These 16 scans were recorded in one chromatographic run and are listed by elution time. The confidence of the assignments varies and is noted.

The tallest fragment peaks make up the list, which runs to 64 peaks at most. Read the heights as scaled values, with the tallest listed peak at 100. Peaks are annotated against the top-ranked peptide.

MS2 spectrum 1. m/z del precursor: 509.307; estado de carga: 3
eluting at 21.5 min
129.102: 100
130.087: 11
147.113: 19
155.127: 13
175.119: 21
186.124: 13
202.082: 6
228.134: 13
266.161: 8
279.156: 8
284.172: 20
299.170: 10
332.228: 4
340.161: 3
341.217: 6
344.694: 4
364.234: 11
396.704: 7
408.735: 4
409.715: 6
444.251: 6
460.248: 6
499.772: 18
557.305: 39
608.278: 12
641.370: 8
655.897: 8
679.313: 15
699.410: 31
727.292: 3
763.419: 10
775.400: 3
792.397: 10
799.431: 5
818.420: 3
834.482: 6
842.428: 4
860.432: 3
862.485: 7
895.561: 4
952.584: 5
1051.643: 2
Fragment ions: 147.113 = y1, 332.228 = y3, 895.561 = y9, 952.584 = y10, 1051.643 = y11, 655.897 = y14++, 699.410 = y15++, 129.102 = y1-H2O, 130.087 = y1-NH3
ID: KSSATVGPKAPAVGKK - 90%
Monoisotopic mass: 1524.8988 Da
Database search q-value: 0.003
Protein: Histone H2AX (H2ax, P27661)
Position in protein: 120-135
Protein's organism: Mus musculus

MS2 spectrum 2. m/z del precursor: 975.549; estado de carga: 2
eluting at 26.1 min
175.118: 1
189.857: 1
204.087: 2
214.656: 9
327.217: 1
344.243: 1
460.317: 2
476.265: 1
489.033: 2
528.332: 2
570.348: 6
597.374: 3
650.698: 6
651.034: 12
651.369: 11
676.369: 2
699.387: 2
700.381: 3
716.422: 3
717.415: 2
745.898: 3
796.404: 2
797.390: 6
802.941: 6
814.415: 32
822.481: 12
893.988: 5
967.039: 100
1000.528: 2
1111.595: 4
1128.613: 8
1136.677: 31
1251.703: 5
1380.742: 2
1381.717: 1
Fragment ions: 460.317 = y4, 597.374 = y5, 822.481 = y8, 1136.677 = y11, 1251.703 = y12, 1380.742 = y13, 327.217 = b3, 570.348 = b5, 699.387 = b6, 814.415 = b7, 1000.528 = b9, 1128.613 = b10, 745.898 = b14++, 796.404 = b7-H2O, 797.390 = b7-NH3, 1111.595 = b10-NH3, 893.988 = b17-NH3++, 967.039 = prec-NH3++, 476.265 = int PGAHL
ID: RAVSREDSVKPGAHLTVK - 90%
Monoisotopic mass: 1949.0807 Da
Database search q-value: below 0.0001

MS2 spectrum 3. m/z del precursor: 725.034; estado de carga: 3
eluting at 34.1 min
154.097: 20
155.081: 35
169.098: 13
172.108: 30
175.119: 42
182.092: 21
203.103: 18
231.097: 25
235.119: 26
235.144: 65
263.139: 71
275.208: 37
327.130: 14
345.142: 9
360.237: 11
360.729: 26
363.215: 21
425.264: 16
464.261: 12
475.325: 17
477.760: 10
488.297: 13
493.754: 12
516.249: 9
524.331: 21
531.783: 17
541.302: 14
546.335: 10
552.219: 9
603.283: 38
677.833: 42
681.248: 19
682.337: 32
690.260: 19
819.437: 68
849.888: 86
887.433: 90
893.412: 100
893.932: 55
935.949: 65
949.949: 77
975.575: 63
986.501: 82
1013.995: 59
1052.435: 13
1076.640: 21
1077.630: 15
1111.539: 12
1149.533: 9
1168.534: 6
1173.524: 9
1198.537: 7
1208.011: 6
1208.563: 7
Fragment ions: 275.208 = y2, 475.325 = y4, 531.783 = y10++, 677.833 = y12++, 819.437 = b7, 1111.539 = b9, 849.888 = b15++, 893.412 = b16++, 949.949 = b17++, 1013.995 = b18++
ID: ARVTYIDYEGRSDGDSIKK - 90%
Monoisotopic mass: 2172.0811 Da
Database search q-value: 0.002
Protein: Cleavage and polyadenylation specificity factor subunit 2 (Cpsf2, O35218)
Position in protein: 533-551
Protein's organism: Mus musculus

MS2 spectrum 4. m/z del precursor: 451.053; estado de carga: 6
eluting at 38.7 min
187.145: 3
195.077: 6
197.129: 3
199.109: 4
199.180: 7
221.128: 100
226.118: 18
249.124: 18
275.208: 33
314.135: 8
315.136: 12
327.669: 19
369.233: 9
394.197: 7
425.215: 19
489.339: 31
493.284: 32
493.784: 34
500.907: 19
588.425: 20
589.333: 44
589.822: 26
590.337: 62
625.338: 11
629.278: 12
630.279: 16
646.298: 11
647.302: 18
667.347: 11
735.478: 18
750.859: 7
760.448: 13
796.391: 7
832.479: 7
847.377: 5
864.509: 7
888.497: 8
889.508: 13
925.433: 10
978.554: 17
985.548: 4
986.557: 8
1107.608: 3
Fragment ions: 425.215 = y3, 667.347 = y5, 796.391 = y6, 925.433 = y7, 327.669 = b5++, 750.859 = b12++, 500.907 = b12+++
ID: RPREDHGRGYFEYIEENKYSR - 90%
Monoisotopic mass: 2700.2793 Da
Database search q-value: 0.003
Protein: Heterogeneous nuclear ribonucleoprotein U (Hnrnpu, Q8VEK3)
Position in protein: 224-244
Protein's organism: Mus musculus

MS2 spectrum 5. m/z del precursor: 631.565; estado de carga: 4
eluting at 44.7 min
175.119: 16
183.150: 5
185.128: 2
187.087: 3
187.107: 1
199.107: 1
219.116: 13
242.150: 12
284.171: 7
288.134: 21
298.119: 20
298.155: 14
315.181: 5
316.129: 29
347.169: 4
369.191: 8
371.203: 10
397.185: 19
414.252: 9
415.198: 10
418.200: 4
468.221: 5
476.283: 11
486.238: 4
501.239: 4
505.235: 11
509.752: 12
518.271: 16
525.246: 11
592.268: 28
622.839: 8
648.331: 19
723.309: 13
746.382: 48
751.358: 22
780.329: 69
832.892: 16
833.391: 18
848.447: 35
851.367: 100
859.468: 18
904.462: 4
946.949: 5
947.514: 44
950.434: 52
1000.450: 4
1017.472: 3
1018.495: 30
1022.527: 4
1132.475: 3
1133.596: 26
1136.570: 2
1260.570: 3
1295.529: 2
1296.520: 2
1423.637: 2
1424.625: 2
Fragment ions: 284.171 = y2, 371.203 = y3, 518.271 = y4, 746.382 = y6, 859.468 = y7, 1022.527 = y8, 1136.570 = y9, 242.150 = b2, 751.358 = b13++, 501.239 = b13+++, 832.892 = b14++, 946.949 = b16++, 833.391 = b14++ 13C
ID: IQKGESKKDDEENYLDLFSHK - 90%
Monoisotopic mass: 2522.2289 Da
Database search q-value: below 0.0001
Protein: KH domain-containing, RNA-binding, signal transduction-associated protein 1 (Khdrbs1, Q60749)
Position in protein: 132-152
Protein's organism: Mus musculus
Probably mixed in: KWVTVGDTSLR (2+), giving 175.119 = y1, 315.181 = b2, 414.252 = b3, 476.283 = y4, 648.331 = y6, 848.447 = y8, 947.514 = y9, 1133.596 = y10

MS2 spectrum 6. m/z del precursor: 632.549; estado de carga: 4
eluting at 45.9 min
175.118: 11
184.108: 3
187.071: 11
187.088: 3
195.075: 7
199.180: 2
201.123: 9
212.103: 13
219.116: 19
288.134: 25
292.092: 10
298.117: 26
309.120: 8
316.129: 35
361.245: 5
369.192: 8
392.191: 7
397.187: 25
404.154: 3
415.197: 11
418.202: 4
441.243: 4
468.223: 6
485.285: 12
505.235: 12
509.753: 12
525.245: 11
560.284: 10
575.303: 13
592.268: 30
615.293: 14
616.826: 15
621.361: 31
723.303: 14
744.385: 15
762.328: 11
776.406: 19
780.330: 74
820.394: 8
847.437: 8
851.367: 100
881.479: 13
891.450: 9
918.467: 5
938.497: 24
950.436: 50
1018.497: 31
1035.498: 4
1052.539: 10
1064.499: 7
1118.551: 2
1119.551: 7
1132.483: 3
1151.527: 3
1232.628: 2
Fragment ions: 392.191 = y3, 744.385 = y6, 891.450 = y7, 1119.551 = y9, 560.284 = y9++, 1232.628 = y10, 616.826 = y10++, 187.071 = b2, 1132.483 = b10, 762.328 = b13++, 1118.551 = y18-H2O++
ID: GESKKDDEENYLDLFSHKNMK - 90%
Monoisotopic mass: 2526.1697 Da
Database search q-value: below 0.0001
Protein: KH domain-containing, RNA-binding, signal transduction-associated protein 1 (Khdrbs1, Q60749)
Position in protein: 135-155
Protein's organism: Mus musculus
Probably mixed in: NPNGPYPYTLK (2+), giving 212.103 = b2, 361.245 = y3, 621.361 = y5, 881.479 = y7, 938.497 = y8, 1052.539 = y9

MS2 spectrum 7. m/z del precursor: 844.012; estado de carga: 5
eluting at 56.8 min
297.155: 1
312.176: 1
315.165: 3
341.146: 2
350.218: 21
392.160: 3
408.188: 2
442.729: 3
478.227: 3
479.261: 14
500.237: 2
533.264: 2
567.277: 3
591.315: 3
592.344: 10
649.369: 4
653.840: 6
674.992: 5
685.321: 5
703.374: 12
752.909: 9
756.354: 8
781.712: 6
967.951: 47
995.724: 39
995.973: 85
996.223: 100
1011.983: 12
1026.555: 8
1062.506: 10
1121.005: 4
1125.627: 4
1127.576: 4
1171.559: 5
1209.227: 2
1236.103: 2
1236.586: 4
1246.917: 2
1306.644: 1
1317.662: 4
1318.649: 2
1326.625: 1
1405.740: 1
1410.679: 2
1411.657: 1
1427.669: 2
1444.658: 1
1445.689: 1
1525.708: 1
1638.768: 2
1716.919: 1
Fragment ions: 312.176 = y2, 685.321 = y5, 756.354 = y6, 442.729 = y7++, 500.237 = y8++, 1127.576 = y9, 1011.983 = y18++, 674.992 = y18+++, 1062.506 = y19++, 1171.559 = y21++, 350.218 = b3, 479.261 = b4, 592.344 = b5, 649.369 = b6, 315.165 = int AKD
ID: VHIEIGPDGRVTGEADVEFATHEDAVAAMAKDKANMQHR - 90%
Monoisotopic mass: 4215.0226 Da
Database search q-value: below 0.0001
Protein: Heterogeneous nuclear ribonucleoprotein H2 (Hnrnph2, P70333)
Position in protein: 317-355
Protein's organism: Mus musculus

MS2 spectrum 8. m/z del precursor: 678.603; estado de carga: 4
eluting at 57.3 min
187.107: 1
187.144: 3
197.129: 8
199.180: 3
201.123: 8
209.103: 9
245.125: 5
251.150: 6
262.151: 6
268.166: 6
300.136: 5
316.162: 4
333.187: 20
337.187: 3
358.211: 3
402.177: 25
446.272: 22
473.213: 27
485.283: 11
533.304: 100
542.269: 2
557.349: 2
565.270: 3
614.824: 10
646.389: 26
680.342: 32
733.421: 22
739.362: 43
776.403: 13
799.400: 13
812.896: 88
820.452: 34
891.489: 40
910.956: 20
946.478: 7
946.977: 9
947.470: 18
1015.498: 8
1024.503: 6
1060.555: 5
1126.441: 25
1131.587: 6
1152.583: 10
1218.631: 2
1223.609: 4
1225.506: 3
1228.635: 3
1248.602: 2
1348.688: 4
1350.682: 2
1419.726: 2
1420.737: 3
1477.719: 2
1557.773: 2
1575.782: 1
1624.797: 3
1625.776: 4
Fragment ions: 262.151 = y2, 333.187 = y3, 446.272 = y4, 533.304 = y5, 646.389 = y6, 733.421 = y7, 820.452 = y8, 891.489 = y9, 402.177 = b3, 473.213 = b4, 1248.602 = b11, 1477.719 = b13, 739.362 = b13++, 1624.797 = b14, 812.896 = b14++, 542.269 = b14+++, 910.956 = b16++, 946.478 = b17++, 245.125 = y2-NH3, 316.162 = y3-NH3, 358.211 = y7-H2O++, 1024.503 = b19-H2O++, 197.129 = int PV, 201.123 = int SI, 209.103 = int HA, 268.166 = int PVA, 946.977 = b17++ 13C, 947.470 = b17++ 13C2
ID: TYHAPAQQLTHTQFPVASSISLASR - 99%
Monoisotopic mass: 2710.3827 Da
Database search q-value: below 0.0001
Protein: Msx2-interacting protein (Spen, Q62504)
Position in protein: 3286-3310
Protein's organism: Mus musculus

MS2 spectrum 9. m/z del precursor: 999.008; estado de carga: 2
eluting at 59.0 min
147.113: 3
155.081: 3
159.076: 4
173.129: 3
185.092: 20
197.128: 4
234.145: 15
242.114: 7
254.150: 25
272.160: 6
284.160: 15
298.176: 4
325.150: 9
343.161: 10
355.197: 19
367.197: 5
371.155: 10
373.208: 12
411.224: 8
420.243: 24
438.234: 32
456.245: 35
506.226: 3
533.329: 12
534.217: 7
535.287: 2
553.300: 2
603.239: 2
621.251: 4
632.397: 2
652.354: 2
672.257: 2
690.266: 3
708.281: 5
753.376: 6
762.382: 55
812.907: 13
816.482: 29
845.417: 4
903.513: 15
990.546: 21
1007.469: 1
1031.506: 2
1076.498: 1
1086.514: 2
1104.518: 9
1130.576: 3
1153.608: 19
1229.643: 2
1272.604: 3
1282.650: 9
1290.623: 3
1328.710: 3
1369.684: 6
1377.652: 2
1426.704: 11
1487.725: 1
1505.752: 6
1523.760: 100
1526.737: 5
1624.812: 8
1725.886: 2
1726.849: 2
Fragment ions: 147.113 = y1, 234.145 = y2, 420.243 = y4, 533.329 = y5, 632.397 = y6, 816.482 = y8, 903.513 = y9, 990.546 = y10, 1153.608 = y11, 1282.650 = y12, 1369.684 = y13, 1426.704 = y14, 1523.760 = y15, 762.382 = y15++, 1624.812 = y16, 812.907 = y16++, 159.076 = b2, 272.160 = b3, 373.208 = b4, 1007.469 = b10, 1505.752 = y15-H2O, 753.376 = y15-H2O++, 254.150 = b3-H2O, 355.197 = b4-H2O, 456.245 = b5-H2O, 553.300 = b6-H2O, 1076.498 = b11-H2O, 155.081 = int PG, 185.092 = int SP, 242.114 = int PGS, 284.160 = int PSV, 343.161 = int TPGS, 371.155 = int PGSE, 534.217 = int PGSEY, 621.251 = int PGSEYS
ID: ASLTTPGSEYSSPSVISVSK - 99%
Monoisotopic mass: 1996.0001 Da
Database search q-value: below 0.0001
Protein: Krueppel-like factor 4 (Klf4, Q60793)
Position in protein: 230-249
Protein's organism: Mus musculus

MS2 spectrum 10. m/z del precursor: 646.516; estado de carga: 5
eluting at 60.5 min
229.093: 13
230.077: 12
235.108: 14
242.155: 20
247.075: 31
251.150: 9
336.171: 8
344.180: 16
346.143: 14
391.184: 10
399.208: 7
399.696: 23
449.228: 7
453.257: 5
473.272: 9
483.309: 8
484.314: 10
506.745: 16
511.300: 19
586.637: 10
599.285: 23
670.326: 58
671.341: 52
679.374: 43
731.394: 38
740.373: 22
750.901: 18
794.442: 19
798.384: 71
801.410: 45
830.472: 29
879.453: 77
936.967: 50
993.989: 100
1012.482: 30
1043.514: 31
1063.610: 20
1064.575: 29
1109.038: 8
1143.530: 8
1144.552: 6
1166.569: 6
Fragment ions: 740.373 = y6, 679.374 = y11++, 453.257 = y11+++, 801.410 = y13++, 879.453 = y15++, 586.637 = y15+++, 936.967 = y16++, 993.989 = y17++, 1043.514 = y18++, 1109.038 = y19++, 1166.569 = y20++, 399.208 = b3, 599.285 = b5, 670.326 = b6, 798.384 = b7, 399.696 = b7++, 449.228 = b8++, 1012.482 = b9, 506.745 = b9++, 1143.530 = b10, 391.184 = b7-NH3++, 230.077 = int ND, 247.075 = int DM, 346.143 = int VDM
ID: NQREAAQVDMVNDGVEDLRGKYGTMIYR - 90%
Monoisotopic mass: 3227.5452 Da
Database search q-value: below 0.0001
Protein: Glutathione S-transferase P 2 (Gstp2, P46425)
Position in protein: 83-110
Protein's organism: Mus musculus

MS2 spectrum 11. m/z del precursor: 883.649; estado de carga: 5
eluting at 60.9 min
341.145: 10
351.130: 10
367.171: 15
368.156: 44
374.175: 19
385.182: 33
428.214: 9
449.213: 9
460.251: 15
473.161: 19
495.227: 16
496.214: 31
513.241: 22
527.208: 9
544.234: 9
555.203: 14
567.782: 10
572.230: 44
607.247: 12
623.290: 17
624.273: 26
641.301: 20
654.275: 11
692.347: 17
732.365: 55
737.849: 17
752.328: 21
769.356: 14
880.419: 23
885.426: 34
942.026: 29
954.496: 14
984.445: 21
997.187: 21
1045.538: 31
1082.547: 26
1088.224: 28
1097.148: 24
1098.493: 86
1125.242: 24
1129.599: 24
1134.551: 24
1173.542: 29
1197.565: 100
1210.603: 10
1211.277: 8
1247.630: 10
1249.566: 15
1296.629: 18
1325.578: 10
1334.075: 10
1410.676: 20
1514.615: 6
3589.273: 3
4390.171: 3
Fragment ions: 942.026 = y16++, 385.182 = b3, 513.241 = b4, 641.301 = b5, 769.356 = b6, 1173.542 = b19++, 367.171 = b3-H2O, 368.156 = b3-NH3, 495.227 = b4-H2O, 496.214 = b4-NH3, 623.290 = b5-H2O, 624.273 = b5-NH3, 752.328 = b6-NH3
ID: QQQQQQQQQQQQQQQHVTSWPGKQVETLRLWEEAVK - 60%; or another sequence or form - 40%

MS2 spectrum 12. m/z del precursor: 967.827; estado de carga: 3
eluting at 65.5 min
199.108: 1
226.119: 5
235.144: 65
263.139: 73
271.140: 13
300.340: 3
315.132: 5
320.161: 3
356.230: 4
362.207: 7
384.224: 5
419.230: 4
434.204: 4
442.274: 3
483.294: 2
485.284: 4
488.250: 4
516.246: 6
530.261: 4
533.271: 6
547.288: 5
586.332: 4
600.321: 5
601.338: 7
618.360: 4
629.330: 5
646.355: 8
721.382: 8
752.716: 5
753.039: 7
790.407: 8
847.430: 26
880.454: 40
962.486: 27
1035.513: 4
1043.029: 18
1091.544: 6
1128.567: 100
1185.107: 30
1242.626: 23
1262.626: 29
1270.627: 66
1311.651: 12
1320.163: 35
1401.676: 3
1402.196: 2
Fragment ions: 442.274 = y4, 600.321 = y10++, 721.382 = y12++, 1043.029 = y18++, 1128.567 = y20++, 1185.107 = y21++, 1270.627 = y23++, 847.430 = y23+++, 1320.163 = y24++, 880.454 = y24+++, 1401.676 = y25++, 263.139 = b2, 362.207 = b3, 419.230 = b4, 533.271 = b5, 646.355 = b6, 1311.651 = y11-NH3, 1091.544 = y19-NH3++, 516.246 = b5-NH3, 629.330 = b6-NH3, 235.144 = a2, 618.360 = a6, 271.140 = int VGN, 320.161 = int YVG, 384.224 = int VGNL, 434.204 = int YVGN
ID: VYVGNLGNNGNKTELERAFGYYGPLR - 90%
Monoisotopic mass: 2900.4569 Da
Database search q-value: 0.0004
Protein: Serine/arginine-rich splicing factor 3 (Srsf3, P84104)
Position in protein: 12-37
Protein's organism: Mus musculus

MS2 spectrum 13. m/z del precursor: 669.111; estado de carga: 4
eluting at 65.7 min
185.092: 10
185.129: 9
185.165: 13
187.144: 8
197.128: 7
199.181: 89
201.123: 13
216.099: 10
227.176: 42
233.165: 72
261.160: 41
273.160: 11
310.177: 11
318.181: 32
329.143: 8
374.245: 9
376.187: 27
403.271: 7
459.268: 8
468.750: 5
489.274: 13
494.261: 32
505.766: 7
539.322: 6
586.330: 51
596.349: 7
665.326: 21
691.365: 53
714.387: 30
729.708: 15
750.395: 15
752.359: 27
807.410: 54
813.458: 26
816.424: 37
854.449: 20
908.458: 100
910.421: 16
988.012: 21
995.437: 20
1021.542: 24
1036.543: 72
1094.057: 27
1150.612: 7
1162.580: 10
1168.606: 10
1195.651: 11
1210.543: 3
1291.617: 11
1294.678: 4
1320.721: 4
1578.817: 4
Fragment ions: 310.177 = y2, 494.261 = y4, 665.326 = y6, 752.359 = y7, 995.437 = y9, 988.012 = y18++, 1036.543 = y19++, 691.365 = y19+++, 1094.057 = y20++, 729.708 = y20+++, 816.424 = y22+++, 227.176 = b2, 374.245 = b3, 199.181 = a2, 185.092 = int PS, 233.165 = int LF-CO, 261.160 = int LF, 376.187 = int FLD, 489.274 = int LFLD
ID: ILFLDPSGKVRPEIINESGNPSYK - 90%
Monoisotopic mass: 2672.4174 Da
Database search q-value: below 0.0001
Protein: Thioredoxin domain-containing protein 12 (Txndc12, Q9CQU0)
Position in protein: 113-136
Protein's organism: Mus musculus
Probably mixed in: VAFITGGGSGIGFR (2+), giving 318.181 = b3, 750.395 = y8, 807.410 = y9, 908.458 = y10, 1021.542 = y11, 1168.606 = y12

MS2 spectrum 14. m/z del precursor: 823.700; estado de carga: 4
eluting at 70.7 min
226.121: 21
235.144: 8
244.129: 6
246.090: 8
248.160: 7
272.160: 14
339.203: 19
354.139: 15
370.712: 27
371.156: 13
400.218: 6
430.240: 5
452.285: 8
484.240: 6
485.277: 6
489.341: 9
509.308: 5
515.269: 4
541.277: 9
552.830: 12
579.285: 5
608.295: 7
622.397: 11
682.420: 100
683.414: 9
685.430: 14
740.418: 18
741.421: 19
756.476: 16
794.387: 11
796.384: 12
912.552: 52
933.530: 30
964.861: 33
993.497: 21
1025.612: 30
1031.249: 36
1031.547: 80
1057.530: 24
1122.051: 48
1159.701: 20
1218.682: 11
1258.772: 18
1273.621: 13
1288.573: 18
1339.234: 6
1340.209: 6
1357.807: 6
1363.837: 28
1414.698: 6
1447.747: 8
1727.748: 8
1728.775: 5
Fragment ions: 248.160 = y2, 489.341 = y4, 933.530 = y8, 1159.701 = y10, 1258.772 = y11, 1357.807 = y12, 1218.682 = y21++, 1339.234 = y23++, 964.861 = y25+++, 272.160 = b3, 400.218 = b4, 685.430 = y6-H2O
ID: TVAQSQQLETSSQRDFKVVLLTEVDKLTK - 90%
Monoisotopic mass: 3290.7722 Da
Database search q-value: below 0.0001
Protein: Replication factor C subunit 3 (Rfc3, Q8R323)
Position in protein: 114-142
Protein's organism: Mus musculus

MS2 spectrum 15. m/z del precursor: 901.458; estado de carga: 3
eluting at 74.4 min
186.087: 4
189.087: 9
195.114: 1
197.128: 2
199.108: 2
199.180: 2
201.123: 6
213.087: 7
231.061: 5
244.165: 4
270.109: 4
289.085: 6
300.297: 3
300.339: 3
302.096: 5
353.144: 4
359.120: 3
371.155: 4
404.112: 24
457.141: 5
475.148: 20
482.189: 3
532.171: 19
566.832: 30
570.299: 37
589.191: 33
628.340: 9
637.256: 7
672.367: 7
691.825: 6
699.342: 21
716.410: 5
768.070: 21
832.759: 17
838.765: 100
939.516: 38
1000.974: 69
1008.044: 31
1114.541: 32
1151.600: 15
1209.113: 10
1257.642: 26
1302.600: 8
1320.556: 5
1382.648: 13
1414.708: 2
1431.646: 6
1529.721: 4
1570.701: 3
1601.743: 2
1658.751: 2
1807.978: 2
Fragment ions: 566.832 = y10++, 716.410 = y13++, 939.516 = y17++, 1008.044 = y18++, 1151.600 = y21++, 1209.113 = y22++, 1257.642 = y23++, 838.765 = y23+++, 189.087 = b2, 1570.701 = b15, 270.109 = int PDG, 371.155 = int TPDG, 637.256 = int PDGTEH
ID: STPDGTEHGEFLALDLGGTNFRVLR - 90%
Monoisotopic mass: 2701.3460 Da
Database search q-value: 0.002
Protein: Hexokinase-2 (Hk2, O08528)
Position in protein: 70-94
Protein's organism: Mus musculus

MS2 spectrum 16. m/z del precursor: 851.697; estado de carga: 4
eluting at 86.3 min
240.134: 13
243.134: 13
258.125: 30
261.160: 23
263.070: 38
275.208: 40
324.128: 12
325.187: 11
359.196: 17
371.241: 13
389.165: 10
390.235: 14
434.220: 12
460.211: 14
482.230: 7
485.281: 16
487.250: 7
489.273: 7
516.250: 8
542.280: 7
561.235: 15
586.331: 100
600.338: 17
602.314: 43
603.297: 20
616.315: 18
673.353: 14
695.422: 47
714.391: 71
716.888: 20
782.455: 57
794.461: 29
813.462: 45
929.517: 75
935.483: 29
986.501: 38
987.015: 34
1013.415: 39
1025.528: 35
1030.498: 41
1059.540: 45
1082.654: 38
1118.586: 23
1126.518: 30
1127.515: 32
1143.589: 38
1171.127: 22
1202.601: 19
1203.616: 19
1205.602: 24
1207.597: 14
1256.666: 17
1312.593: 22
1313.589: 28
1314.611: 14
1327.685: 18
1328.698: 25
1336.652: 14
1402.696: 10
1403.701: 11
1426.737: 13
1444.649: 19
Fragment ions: 275.208 = y2, 390.235 = y3, 602.314 = y5, 434.220 = y7++, 1030.498 = y8, 1143.589 = y9, 1256.666 = y10, 986.501 = y17++, 935.483 = y24+++, 359.196 = b3, 487.250 = b4, 600.338 = b5, 1118.586 = b9, 1205.602 = b10, 603.297 = b10++, 716.888 = b12++, 1328.698 = b23-H2O++
ID: TKEQILEEFSKVTEGLTDVILYHQPDDKK - 90%
Monoisotopic mass: 3402.7559 Da
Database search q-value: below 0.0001
Protein: Heterogeneous nuclear ribonucleoprotein Q (Syncrip, Q7TMK9)
Position in protein: 255-283
Protein's organism: Mus musculus

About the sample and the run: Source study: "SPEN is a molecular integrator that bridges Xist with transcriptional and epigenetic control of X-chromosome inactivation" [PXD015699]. Biological source: Mus musculus. Experimental condition: material: nuclear extract; extract: GFP-trap immunoprecipitate. The sample was digested using trypsin. Acquisition details: instrument Q Exactive HF-X, fragmentation HCD.